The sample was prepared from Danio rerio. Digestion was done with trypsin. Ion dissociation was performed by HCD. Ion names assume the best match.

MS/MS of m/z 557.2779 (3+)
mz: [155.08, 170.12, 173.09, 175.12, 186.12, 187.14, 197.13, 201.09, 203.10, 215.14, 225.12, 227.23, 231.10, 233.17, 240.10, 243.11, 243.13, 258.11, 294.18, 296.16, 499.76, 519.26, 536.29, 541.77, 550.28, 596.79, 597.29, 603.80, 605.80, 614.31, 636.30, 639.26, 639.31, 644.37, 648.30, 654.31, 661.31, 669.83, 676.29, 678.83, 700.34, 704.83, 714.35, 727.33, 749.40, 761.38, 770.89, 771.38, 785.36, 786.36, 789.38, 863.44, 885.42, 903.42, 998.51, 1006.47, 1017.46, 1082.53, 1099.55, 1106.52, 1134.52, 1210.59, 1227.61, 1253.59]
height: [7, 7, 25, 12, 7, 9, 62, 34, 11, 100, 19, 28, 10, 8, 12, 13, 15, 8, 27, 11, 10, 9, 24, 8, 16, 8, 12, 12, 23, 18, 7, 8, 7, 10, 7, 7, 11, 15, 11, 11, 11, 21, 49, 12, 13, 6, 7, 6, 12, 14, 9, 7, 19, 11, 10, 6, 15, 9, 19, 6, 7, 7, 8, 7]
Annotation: none made
Match: not identified
Measured neutral mass: 1668.812 Da